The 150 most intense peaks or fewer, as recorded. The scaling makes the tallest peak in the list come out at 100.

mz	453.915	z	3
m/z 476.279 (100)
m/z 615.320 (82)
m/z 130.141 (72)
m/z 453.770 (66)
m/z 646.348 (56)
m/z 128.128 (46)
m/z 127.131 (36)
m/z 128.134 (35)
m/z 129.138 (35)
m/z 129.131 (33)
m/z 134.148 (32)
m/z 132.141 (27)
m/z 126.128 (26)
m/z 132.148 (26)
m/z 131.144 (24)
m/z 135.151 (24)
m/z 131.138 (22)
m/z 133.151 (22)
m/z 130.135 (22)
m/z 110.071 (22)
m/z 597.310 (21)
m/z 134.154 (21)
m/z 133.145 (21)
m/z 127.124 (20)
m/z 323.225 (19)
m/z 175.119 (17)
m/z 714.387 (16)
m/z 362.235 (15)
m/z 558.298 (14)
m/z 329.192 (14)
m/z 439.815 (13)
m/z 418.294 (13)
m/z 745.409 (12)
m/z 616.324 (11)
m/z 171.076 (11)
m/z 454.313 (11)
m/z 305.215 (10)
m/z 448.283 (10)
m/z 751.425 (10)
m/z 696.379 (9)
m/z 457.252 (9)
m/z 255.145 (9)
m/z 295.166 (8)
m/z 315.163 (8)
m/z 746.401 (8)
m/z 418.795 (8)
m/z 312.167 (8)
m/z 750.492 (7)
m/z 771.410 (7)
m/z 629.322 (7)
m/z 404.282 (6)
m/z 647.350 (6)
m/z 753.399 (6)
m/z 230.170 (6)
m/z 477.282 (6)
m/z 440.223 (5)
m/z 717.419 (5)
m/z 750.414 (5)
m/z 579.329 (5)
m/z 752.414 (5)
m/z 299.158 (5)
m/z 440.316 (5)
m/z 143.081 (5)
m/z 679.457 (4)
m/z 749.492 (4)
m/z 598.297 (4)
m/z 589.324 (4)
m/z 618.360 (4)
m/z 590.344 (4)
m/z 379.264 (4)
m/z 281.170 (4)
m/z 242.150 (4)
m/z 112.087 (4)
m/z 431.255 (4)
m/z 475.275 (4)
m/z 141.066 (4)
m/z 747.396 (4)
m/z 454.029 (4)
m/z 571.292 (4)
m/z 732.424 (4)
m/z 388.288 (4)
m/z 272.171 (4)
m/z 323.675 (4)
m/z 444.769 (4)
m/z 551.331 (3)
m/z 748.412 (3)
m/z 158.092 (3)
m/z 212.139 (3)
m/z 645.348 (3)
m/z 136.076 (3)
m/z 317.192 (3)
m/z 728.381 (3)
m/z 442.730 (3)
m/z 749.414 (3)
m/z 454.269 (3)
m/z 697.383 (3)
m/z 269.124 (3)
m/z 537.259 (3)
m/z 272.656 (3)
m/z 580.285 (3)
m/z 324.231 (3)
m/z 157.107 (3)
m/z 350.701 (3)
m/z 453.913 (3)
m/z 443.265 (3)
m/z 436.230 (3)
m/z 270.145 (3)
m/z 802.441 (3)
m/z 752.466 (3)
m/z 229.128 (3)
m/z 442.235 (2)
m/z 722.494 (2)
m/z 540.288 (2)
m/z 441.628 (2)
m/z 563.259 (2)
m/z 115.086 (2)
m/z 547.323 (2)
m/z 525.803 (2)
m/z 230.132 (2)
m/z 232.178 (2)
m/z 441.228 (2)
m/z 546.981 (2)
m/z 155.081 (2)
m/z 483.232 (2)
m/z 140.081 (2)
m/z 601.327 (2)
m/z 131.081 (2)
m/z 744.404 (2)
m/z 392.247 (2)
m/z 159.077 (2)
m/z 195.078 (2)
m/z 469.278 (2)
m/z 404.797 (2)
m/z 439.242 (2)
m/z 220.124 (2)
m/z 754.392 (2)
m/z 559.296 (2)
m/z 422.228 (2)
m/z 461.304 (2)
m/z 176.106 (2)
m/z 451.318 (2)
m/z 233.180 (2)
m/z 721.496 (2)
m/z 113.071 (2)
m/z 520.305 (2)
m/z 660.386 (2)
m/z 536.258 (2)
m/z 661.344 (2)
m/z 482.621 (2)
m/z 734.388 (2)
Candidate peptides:
- [+304.2071]-GNP[+15.9949]GVGTQGPR | 90%
PTMs: a TMTpro tag on the N-terminus and oxidation on P3
Monoisotopic mass: 1358.7227 Da
Protein's organism: Homo sapiens
Assignments:
- R-NH3 immonium, 112.087
- reporter ion, 126.128
- reporter ion, 127.124
- reporter ion, 127.131
- reporter ion, 128.128
- reporter ion, 128.134
- reporter ion, 129.131
- reporter ion, 129.138
- reporter ion, 130.135
- reporter ion, 130.141
- int GT-CO, 131.081
- reporter ion, 131.138
- reporter ion, 131.144
- reporter ion, 132.141
- reporter ion, 132.148
- reporter ion, 133.145
- reporter ion, 133.151
- reporter ion, 134.148
- reporter ion, 134.154
- reporter ion, 135.151
- int GT-H2O, 141.066
- int P[+15.9949]G-CO, 143.081
- int GP, 155.081
- y1-H2O, 157.107
- y1-NH3, 158.092
- int GT, 159.077
- int P[+15.9949]G, 171.076
- y1, 175.119
- y4++, 229.128
- y2-NH3, 255.145
- int P[+15.9949]GV, 270.145
- y2, 272.171
- y6-H2O++, 299.158
- intact tag, 305.215
- y3-NH3, 312.167
- int GVGT, 315.163
- y3, 329.192
- b1, 362.235
- y4-H2O, 439.242
- y4-NH3, 440.223
- y4-NH3 13C, 441.228
- y9++, 442.730
- a2, 448.283
- p+++, 453.913
- y4, 457.252
- b2, 476.279
- b2 13C, 477.282
- y5-H2O, 540.288
- y5, 558.298
- b3, 589.324
- y6-H2O, 597.310
- y6-NH3, 598.297
- y6, 615.320
- y6 13C, 616.324
- b4-NH3, 629.322
- b4, 646.348
- b4 13C, 647.350
- y7-H2O, 696.379
- y7-H2O 13C, 697.383
- y7, 714.387
- a5, 717.419
- b5-NH3, 728.381
- b5, 745.409
- y8-H2O, 753.399
- y8-NH3, 754.392
- y8, 771.410
- b6, 802.441

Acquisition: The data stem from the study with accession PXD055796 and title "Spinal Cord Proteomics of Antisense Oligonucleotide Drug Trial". The sample under study is from Homo sapiens. Sample details: run type: fraction series; material: spinal cord tissue; extract: high-pH reversed-phase peptide fraction; fraction: 54. The peptides result from digestion with trypsin. Run on Orbitrap Astral, fragmented with HCD.